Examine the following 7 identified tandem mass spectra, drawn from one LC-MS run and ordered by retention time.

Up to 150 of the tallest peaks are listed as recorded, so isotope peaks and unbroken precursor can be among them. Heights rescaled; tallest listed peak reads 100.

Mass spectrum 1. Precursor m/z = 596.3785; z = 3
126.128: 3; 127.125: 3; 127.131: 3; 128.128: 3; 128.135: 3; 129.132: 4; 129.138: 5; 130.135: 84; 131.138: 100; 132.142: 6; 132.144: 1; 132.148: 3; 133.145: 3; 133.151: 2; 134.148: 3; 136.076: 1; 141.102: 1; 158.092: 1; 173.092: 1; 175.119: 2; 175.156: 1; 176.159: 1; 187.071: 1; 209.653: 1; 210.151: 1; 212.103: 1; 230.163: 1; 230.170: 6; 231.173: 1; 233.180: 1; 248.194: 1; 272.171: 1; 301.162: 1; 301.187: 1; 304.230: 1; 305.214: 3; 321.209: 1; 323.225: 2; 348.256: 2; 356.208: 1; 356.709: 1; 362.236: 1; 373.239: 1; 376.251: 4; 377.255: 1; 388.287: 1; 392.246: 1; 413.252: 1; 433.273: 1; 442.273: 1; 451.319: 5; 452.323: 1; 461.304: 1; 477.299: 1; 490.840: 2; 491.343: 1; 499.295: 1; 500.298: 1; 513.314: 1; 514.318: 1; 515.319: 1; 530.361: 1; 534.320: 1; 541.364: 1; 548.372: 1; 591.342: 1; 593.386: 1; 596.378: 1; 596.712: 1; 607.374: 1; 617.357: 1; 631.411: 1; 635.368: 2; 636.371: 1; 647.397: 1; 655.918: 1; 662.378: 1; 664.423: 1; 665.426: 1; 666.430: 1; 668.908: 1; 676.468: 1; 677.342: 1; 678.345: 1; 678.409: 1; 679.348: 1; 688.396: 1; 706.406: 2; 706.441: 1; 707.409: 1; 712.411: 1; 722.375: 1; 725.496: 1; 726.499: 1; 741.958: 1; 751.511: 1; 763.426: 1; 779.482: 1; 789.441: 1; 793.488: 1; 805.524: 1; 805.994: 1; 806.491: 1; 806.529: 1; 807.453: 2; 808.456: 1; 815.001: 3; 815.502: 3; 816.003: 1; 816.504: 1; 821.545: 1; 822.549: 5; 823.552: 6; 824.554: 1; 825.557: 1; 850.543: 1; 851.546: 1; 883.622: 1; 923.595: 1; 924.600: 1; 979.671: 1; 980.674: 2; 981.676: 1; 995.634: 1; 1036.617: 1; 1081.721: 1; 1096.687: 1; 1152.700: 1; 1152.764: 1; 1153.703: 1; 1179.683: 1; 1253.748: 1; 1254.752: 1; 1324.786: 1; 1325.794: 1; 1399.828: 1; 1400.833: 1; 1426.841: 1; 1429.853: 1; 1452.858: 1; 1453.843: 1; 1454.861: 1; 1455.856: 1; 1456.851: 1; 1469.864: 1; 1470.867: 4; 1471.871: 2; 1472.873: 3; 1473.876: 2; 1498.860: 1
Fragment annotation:
126.13	reporter
127.13	reporter
127.13	reporter
128.13	reporter
128.14	reporter
129.13	reporter
129.14	reporter
130.14	reporter
131.14	reporter
132.14	reporter
132.14	reporter
132.15	reporter
133.15	reporter
133.15	reporter
134.15	reporter
305.21	whole tag
348.26	a1
376.25	b1
377.26	b1 13C
451.32	y1
452.32	y1 13C
477.30	b2
490.84	y3 2+
491.34	y3 2+ 13C
534.32	b3
541.36	y4 2+
596.38	precursor 3+
596.71	precursor 3+ 13C
607.37	a4
617.36	b4-H2O
631.41	TPK[TMTpro] internal
635.37	b4
636.37	b4 13C
655.92	y7 2+
668.91	b8 2+
678.41	a5
688.40	b5-H2O
706.41	b5
706.44	y8 2+
707.41	b5 13C
789.44	b6-H2O
807.45	b6
808.46	b6 13C
883.62	y2
980.67	y3
981.68	y3 13C
1081.72	y4
1152.76	y5
Sequences that fit:
1) [TMTpro]-ATGTATPK[TMTpro]K[TMTpro] [99%]
Chemical formula: C61[13C]21H142N14[15N]6O22 | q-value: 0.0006

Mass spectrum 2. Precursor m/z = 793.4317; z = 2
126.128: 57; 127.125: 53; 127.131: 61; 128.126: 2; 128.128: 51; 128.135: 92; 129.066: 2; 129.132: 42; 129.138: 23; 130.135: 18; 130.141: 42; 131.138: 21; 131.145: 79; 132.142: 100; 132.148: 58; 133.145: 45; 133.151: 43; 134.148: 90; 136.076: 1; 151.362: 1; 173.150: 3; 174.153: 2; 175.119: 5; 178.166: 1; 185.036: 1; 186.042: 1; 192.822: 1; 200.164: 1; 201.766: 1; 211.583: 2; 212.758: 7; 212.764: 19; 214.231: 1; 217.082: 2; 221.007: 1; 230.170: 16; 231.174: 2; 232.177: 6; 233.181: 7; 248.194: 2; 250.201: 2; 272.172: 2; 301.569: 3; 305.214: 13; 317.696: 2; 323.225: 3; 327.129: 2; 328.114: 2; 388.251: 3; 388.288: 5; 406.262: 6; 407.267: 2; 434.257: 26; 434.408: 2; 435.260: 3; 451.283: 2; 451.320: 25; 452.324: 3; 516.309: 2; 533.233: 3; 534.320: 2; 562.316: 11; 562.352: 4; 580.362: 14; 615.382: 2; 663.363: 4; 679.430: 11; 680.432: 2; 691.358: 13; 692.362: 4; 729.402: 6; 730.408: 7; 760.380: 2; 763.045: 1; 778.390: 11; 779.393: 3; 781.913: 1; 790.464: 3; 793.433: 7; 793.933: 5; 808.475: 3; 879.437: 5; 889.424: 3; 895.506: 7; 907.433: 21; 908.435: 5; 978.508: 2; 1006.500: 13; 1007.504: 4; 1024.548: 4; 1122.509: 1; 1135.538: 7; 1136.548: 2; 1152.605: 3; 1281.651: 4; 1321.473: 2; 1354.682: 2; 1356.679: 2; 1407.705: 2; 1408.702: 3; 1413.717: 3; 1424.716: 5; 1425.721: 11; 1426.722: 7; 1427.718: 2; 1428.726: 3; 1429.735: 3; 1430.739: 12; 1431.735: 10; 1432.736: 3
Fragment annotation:
126.13	reporter
127.13	reporter
127.13	reporter
128.13	reporter
128.13	reporter
128.14	reporter
129.13	reporter
129.14	reporter
130.14	reporter
130.14	reporter
131.14	reporter
131.15	reporter
132.14	reporter
132.15	reporter
133.15	reporter
133.15	reporter
134.15	reporter
217.08	ES internal
305.21	whole tag
406.26	a1
407.27	a1 13C
434.26	b1
435.26	b1 13C
451.32	y1
452.32	y1 13C
534.32	a2
562.32	b2
562.35	y2-H2O
580.36	y2
663.36	a3
679.43	y3
680.43	y3 13C
691.36	b3
692.36	b3 13C
760.38	b4-H2O
778.39	b4
779.39	b4 13C
790.46	y4-H2O
793.43	precursor 2+
793.93	precursor 2+ 13C
808.48	y4
879.44	a5
889.42	b5-H2O
895.51	y5
907.43	b5
908.44	b5 13C
978.51	a6
1006.50	b6
1007.50	b6 13C
1024.55	y6
1135.54	b7
1136.55	b7 13C
1152.61	y7
Sequences that fit:
1) [TMTpro]-EQESEVEK[TMTpro] [99%]
Chemical formula: C55[13C]14H114N12[15N]4O25 | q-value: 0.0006

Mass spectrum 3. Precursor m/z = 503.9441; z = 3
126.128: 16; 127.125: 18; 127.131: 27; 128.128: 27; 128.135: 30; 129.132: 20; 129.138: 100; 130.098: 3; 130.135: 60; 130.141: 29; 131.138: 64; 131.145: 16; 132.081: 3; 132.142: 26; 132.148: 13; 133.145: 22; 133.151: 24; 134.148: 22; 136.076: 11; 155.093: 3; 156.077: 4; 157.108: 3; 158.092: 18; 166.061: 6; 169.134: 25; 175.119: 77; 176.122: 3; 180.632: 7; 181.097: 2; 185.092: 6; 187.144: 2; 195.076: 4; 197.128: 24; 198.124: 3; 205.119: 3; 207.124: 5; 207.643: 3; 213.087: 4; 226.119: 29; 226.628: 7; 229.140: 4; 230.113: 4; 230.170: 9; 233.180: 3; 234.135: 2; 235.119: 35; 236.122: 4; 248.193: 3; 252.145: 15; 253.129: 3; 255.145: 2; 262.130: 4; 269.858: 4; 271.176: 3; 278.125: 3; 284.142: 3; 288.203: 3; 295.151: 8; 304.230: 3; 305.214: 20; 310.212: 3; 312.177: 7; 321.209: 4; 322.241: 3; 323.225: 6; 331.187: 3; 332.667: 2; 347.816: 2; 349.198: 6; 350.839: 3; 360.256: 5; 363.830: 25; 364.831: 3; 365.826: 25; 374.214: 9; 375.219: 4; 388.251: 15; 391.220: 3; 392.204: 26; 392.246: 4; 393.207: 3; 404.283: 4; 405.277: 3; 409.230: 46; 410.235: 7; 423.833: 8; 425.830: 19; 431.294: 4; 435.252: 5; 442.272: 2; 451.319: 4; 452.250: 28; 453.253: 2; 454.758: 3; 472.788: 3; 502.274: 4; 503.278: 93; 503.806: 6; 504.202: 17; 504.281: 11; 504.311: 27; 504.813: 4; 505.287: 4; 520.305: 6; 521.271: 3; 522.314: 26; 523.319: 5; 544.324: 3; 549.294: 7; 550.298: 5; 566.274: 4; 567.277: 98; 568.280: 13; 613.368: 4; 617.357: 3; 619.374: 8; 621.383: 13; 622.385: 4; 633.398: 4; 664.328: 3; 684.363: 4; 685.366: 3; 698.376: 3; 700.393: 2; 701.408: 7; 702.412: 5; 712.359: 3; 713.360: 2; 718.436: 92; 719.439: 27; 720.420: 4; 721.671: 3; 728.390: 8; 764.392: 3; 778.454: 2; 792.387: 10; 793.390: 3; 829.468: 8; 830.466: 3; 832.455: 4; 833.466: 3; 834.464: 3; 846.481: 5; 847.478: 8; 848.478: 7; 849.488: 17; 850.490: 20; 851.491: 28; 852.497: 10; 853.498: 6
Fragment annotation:
126.13	reporter
127.13	reporter
127.13	reporter
128.13	reporter
128.14	reporter
129.13	reporter
129.14	reporter
130.14	reporter
130.14	reporter
131.14	reporter
131.15	reporter
132.14	reporter
132.15	reporter
133.15	reporter
133.15	reporter
134.15	reporter
157.11	y1-H2O
158.09	y1-NH3
169.13	PV-CO internal
175.12	y1
176.12	y1 13C
185.09	DP-CO internal
197.13	PV internal
198.12	PQ-CO internal
205.12	y3 2+
207.12	PH-CO internal
213.09	DP internal
226.12	PQ internal
235.12	PH internal
236.12	PH internal 13C
295.15	y2-NH3
305.21	whole tag
310.21	PVL internal
312.18	y2
391.22	y3-H2O
392.20	y3-NH3
393.21	y3-NH3 13C
409.23	y3
410.24	y3 13C
452.25	b1
453.25	b1 13C
503.28	b2-CH4SO
504.28	b2-CH4SO 13C
505.29	b2-CH4SO 13C2
522.31	y4
523.32	y4 13C
544.32	PVLPH internal
567.28	b2
568.28	b2 13C
621.38	y5
622.39	y5 13C
664.33	b3
701.41	y6-NH3
702.41	y6-NH3 13C
718.44	y6
719.44	y6 13C
728.39	b4-CH4SO
764.39	a4
792.39	b4
793.39	b4 13C
829.47	y7-NH3
830.47	y7-NH3 13C
Sequences that fit:
1) [TMTpro]-M[Oxidation]DPQPVLPHR [99%]
Chemical formula: C60[13C]7H109N17[15N]2O18S | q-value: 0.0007

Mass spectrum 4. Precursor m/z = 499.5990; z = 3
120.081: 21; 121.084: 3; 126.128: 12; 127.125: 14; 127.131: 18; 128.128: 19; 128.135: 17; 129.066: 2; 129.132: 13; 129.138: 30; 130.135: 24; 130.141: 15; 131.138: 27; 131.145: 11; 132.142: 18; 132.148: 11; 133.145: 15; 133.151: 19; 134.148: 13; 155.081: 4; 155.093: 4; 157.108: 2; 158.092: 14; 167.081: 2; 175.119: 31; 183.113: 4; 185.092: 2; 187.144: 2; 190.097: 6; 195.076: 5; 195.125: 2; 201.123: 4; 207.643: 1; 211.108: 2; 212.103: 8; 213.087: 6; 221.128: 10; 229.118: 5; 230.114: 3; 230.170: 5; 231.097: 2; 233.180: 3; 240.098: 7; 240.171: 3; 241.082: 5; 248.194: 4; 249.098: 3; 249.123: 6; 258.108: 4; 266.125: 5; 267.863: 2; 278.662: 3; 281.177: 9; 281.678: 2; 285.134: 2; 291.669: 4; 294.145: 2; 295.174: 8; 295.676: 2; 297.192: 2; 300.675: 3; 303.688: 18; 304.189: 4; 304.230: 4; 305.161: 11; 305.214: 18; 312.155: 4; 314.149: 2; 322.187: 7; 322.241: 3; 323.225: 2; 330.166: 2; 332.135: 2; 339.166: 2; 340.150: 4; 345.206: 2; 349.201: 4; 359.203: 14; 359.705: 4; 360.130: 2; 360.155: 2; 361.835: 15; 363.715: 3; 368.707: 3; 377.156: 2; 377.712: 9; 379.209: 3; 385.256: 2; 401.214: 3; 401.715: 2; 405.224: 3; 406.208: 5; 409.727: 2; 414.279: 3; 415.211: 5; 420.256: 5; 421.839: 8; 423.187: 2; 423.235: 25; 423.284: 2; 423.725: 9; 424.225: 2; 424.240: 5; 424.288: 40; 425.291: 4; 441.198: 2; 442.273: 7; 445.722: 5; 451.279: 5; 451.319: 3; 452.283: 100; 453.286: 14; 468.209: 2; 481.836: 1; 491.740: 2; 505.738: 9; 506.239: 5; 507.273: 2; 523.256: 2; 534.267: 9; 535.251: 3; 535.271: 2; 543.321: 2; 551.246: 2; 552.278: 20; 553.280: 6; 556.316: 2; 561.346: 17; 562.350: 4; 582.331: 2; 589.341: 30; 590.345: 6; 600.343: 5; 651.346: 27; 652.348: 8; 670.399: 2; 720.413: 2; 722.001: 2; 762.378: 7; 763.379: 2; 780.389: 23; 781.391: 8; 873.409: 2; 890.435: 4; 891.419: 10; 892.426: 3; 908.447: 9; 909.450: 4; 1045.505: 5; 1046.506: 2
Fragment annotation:
120.08	immonium F
121.08	immonium F 13C
126.13	reporter
127.13	reporter
127.13	reporter
128.13	reporter
128.14	reporter
129.13	reporter
129.14	reporter
130.14	reporter
130.14	reporter
131.14	reporter
131.15	reporter
132.14	reporter
132.15	reporter
133.15	reporter
133.15	reporter
134.15	reporter
157.11	y1-H2O
158.09	y1-NH3
175.12	y1
201.12	EV-CO internal
211.11	EV-H2O internal
213.09	ET-H2O internal
221.13	TF-CO internal
229.12	EV internal
230.11	QE-CO internal
231.10	ET internal
240.10	QE-H2O internal
249.12	TF internal
258.11	QE internal
266.13	HQ internal
295.17	b2 2+
295.68	b2 2+ 13C
305.16	y2-NH3
305.21	whole tag
312.16	VET-H2O internal
322.19	y2
330.17	VET internal
359.20	b3 2+
359.71	b3 2+ 13C
405.22	y3-H2O
406.21	y3-NH3
415.21	b4-NH3 2+
423.24	y3
423.73	b4 2+
424.23	b4 2+ 13C
424.29	a1
425.29	a1 13C
445.72	y7-H2O 2+
452.28	b1
453.29	b1 13C
523.26	y8 2+
534.27	y4-H2O
535.25	y4-NH3
535.27	y4-H2O 13C
552.28	y4
553.28	y4 13C
561.35	a2
562.35	a2 13C
589.34	b2
590.35	b2 13C
651.35	y5
652.35	y5 13C
762.38	y6-H2O
763.38	y6-H2O 13C
780.39	y6
781.39	y6 13C
890.44	y7-H2O
891.42	y7-NH3
892.43	y7-NH3 13C
908.45	y7
909.45	y7 13C
1045.51	y8
1046.51	y8 13C
Sequences that fit:
1) [TMTpro]-FHQEVETFR [99%]
Chemical formula: C62[13C]7H102N16[15N]2O19 | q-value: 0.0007

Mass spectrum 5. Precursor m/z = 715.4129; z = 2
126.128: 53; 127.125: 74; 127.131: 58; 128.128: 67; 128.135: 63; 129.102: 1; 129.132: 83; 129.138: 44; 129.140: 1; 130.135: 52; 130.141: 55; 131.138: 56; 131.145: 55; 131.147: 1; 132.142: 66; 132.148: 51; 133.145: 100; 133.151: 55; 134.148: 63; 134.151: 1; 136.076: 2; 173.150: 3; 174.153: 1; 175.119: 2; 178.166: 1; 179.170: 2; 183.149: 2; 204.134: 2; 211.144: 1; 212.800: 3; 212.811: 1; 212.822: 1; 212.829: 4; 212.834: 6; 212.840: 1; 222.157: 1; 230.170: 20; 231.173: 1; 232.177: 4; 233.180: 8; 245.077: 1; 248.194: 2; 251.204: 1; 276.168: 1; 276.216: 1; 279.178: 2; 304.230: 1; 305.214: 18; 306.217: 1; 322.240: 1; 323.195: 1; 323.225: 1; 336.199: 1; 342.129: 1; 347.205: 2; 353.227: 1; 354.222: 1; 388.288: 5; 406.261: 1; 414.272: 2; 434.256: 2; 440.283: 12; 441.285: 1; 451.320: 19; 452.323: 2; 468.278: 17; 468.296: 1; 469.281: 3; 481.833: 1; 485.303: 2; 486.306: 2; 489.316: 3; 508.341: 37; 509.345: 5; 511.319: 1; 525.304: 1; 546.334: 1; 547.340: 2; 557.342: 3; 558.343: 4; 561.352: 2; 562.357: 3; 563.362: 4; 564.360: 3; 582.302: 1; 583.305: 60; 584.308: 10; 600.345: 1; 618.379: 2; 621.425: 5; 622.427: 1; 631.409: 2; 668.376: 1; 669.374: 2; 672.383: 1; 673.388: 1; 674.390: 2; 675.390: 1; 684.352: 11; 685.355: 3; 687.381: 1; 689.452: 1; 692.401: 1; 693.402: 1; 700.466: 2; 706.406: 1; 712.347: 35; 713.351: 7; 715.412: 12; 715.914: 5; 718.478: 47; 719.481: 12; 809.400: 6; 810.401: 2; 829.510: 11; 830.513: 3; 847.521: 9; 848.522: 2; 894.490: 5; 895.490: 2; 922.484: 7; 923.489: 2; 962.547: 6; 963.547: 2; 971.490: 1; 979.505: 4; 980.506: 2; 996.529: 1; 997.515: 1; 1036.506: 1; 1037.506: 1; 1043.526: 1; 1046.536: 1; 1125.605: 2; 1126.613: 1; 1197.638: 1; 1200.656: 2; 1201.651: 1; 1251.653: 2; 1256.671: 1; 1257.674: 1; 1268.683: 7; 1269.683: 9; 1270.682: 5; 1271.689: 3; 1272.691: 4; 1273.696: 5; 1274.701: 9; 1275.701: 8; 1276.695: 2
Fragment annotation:
126.13	reporter
127.13	reporter
127.13	reporter
128.13	reporter
128.14	reporter
129.13	reporter
129.14	reporter
129.14	reporter
130.14	reporter
130.14	reporter
131.14	reporter
131.15	reporter
131.15	reporter
132.14	reporter
132.15	reporter
133.15	reporter
133.15	reporter
134.15	reporter
134.15	reporter
136.08	immonium Y
183.15	PL-CO internal
211.14	PL internal
245.08	DE internal
305.21	whole tag
306.22	whole tag 13C
342.13	DEP internal
440.28	a1
441.29	a1 13C
451.32	y1
452.32	y1 13C
468.28	b1
469.28	b1 13C
508.34	y2
509.35	y2 13C
583.31	b2
584.31	b2 13C
621.43	y3
622.43	y3 13C
684.35	a3
685.36	a3 13C
700.47	y4-H2O
706.41	precursor-H2O 2+
712.35	b3
713.35	b3 13C
715.41	precursor 2+
715.91	precursor 2+ 13C
718.48	y4
719.48	y4 13C
809.40	b4
810.40	b4 13C
829.51	y5-H2O
830.51	y5-H2O 13C
847.52	y5
848.52	y5 13C
894.49	a5
895.49	a5 13C
922.48	b5
923.49	b5 13C
962.55	y6
963.55	y6 13C
979.51	b6
980.51	b6 13C
Sequences that fit:
1) [TMTpro]-YDEPLGK[TMTpro] [99%]
Chemical formula: C53[13C]14H106N10[15N]4O19 | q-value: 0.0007

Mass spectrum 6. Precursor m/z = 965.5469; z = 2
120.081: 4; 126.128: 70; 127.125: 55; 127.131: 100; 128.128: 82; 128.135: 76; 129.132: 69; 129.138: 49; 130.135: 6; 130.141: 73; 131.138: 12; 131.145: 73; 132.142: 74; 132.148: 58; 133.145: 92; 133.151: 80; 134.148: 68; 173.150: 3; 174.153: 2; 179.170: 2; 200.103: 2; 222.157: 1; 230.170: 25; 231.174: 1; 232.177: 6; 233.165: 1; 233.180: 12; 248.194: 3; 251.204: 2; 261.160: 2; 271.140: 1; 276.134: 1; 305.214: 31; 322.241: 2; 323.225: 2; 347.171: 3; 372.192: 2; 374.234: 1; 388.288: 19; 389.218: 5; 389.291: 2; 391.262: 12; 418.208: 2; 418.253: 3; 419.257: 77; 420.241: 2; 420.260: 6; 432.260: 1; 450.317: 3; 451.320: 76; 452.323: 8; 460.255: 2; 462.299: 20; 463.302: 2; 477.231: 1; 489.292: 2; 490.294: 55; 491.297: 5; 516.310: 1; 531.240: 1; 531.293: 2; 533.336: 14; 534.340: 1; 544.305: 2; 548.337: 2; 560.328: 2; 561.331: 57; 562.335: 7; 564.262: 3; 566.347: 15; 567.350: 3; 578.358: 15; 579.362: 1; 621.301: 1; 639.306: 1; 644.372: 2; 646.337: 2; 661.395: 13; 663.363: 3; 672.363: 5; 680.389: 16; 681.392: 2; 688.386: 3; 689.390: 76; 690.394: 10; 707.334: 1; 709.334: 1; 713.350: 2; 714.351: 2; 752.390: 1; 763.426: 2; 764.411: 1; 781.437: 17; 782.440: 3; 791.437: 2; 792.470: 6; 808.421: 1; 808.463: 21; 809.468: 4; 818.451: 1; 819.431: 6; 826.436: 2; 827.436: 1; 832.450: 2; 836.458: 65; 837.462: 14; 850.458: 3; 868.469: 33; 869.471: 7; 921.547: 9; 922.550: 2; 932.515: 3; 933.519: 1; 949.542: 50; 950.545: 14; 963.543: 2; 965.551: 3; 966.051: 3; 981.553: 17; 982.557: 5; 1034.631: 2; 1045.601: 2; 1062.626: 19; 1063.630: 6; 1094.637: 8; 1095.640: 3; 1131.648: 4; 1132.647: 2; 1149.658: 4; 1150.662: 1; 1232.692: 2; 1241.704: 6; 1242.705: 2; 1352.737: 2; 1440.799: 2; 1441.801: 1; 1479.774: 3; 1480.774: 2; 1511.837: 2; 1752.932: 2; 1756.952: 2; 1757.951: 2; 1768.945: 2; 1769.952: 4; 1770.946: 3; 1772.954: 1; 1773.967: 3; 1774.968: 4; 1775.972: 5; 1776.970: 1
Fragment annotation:
120.08	immonium F
126.13	reporter
127.13	reporter
127.13	reporter
128.13	reporter
128.14	reporter
129.13	reporter
129.14	reporter
130.14	reporter
130.14	reporter
131.14	reporter
131.15	reporter
132.14	reporter
132.15	reporter
133.15	reporter
133.15	reporter
134.15	reporter
200.10	AQ internal
233.17	FL-CO internal
261.16	FL internal
271.14	AAQ internal
276.13	QF internal
305.21	whole tag
347.17	AQF internal
389.22	QFL internal
391.26	a1
418.21	AAQF internal
419.26	b1
420.26	b1 13C
451.32	y1
452.32	y1 13C
460.26	AQFL internal
462.30	a2
463.30	a2 13C
490.29	b2
491.30	b2 13C
533.34	a3
534.34	a3 13C
544.31	b3-NH3
548.34	y2-H2O
561.33	b3
562.34	b3 13C
566.35	y2
567.35	y2 13C
661.40	a4
663.36	y3-NH3
672.36	b4-NH3
680.39	y3
681.39	y3 13C
689.39	b4
690.39	b4 13C
763.43	y4-H2O
764.41	y4-NH3
781.44	y4
782.44	y4 13C
808.46	a5
809.47	a5 13C
818.45	b5-H2O
819.43	b5-NH3
836.46	b5
837.46	b5 13C
850.46	y5-H2O
868.47	y5
869.47	y5 13C
921.55	a6
922.55	a6 13C
932.52	b6-NH3
933.52	b6-NH3 13C
949.54	b6
950.55	b6 13C
963.54	y6-H2O
965.55	precursor 2+
966.05	precursor 2+ 13C
981.55	y6
982.56	y6 13C
1034.63	a7
1045.60	b7-NH3
1062.63	b7
1063.63	b7 13C
1094.64	y7
1095.64	y7 13C
1131.65	b8-H2O
1132.65	b8-H2O 13C
1149.66	b8
1150.66	b8 13C
1232.69	b9-H2O
1241.70	y8
1242.71	y8 13C
1352.74	y9-NH3
1440.80	y10
1441.80	y10 13C
1479.77	b11
1480.77	b11 13C
1511.84	y11
Sequences that fit:
1) [TMTpro]-NAAQFLLSTNDK[TMTpro] [99%]
Chemical formula: C73[13C]14H142N18[15N]4O26 | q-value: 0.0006

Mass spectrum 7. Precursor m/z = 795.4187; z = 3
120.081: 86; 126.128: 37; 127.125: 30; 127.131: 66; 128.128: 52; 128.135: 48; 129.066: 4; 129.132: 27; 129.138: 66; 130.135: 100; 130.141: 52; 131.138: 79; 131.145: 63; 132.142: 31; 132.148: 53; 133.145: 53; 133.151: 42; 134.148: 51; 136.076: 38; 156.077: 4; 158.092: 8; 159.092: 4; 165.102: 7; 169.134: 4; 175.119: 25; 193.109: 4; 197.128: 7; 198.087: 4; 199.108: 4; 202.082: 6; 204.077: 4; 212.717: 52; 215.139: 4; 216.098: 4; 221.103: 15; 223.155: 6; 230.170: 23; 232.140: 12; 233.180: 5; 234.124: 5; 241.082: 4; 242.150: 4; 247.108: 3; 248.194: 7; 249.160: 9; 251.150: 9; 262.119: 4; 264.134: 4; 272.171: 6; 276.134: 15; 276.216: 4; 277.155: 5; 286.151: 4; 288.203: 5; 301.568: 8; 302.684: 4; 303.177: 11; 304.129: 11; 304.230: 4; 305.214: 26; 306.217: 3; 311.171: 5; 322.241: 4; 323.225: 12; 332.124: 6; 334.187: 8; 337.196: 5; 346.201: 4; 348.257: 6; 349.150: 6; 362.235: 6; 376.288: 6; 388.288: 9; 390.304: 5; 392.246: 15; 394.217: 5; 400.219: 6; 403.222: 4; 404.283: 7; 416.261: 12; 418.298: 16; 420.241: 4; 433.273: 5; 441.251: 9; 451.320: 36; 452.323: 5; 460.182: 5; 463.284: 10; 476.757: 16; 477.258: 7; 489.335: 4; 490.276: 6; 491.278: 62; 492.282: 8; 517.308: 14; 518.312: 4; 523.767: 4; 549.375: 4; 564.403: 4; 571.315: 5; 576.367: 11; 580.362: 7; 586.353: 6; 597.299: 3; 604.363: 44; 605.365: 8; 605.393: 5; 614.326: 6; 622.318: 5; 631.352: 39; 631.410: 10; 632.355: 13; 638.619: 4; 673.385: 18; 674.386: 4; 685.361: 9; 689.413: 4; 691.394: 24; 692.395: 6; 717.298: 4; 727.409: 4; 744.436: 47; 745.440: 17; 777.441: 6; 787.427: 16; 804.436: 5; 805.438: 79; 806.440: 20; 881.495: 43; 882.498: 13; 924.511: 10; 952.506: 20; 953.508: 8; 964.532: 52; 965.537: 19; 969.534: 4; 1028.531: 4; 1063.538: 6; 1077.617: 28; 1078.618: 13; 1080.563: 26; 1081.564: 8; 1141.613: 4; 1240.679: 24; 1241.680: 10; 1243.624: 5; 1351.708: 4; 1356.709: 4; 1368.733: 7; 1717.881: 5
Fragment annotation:
120.08	immonium F
126.13	reporter
127.13	reporter
127.13	reporter
128.13	reporter
128.14	reporter
129.07	AG internal
129.13	reporter
129.14	reporter
130.14	reporter
130.14	reporter
131.14	reporter
131.15	reporter
132.14	reporter
132.15	reporter
133.15	reporter
133.15	reporter
134.15	reporter
136.08	immonium Y
158.09	y1-NH3
175.12	y1
197.13	TL-H2O internal
198.09	NT-H2O internal
202.08	SN internal
215.14	TL internal
216.10	NT internal
223.16	HL-CO internal
232.14	y2
234.12	NF-CO internal
242.15	LAG internal
249.16	YL-CO internal
251.15	HL internal
262.12	NF internal
276.13	FQ internal
277.16	YL internal
286.15	y3-NH3
303.18	y3
305.21	whole tag
306.22	whole tag 13C
349.15	SNF internal
362.24	b1
400.22	NTLA internal
416.26	y4
441.25	y8 2+
463.28	a2
491.28	b2
492.28	b2 13C
517.31	y5
518.31	y5 13C
571.32	y10 2+
576.37	a3
586.35	b3-H2O
604.36	b3
605.37	b3 13C
614.33	y6-NH3
631.35	y6
632.36	y6 13C
673.39	b4-H2O
674.39	b4-H2O 13C
691.39	b4
692.40	b4 13C
727.41	y7-NH3
744.44	y7
745.44	y7 13C
777.44	a5
787.43	b5-H2O
805.44	b5
806.44	b5 13C
881.50	y8
882.50	y8 13C
924.51	a6
952.51	b6
953.51	b6 13C
964.53	y9-CH4SO
965.54	y9-CH4SO 13C
1028.53	y9
1063.54	b7-NH3
1077.62	y10-CH4SO
1078.62	y10-CH4SO 13C
1080.56	b7
1081.56	b7 13C
1141.61	y10
1240.68	y11-CH4SO
1241.68	y11-CH4SO 13C
1243.62	b8
1356.71	b9
1368.73	y12-CH4SO
Sequences that fit:
1) [TMTpro]-GEISNFQYLM[Oxidation]HLNTLAGR [99%]
Chemical formula: C99[13C]7H167N27[15N]2O31S | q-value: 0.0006

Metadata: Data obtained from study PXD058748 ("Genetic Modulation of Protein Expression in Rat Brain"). Sample species: Rattus norvegicus. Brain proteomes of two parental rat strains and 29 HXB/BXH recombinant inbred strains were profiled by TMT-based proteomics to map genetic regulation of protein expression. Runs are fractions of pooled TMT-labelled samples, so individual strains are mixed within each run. Recorded for this sample: material: whole brain. enzyme=trypsin. Fragmentation was carried out by HCD, with Orbitrap Fusion as the instrument.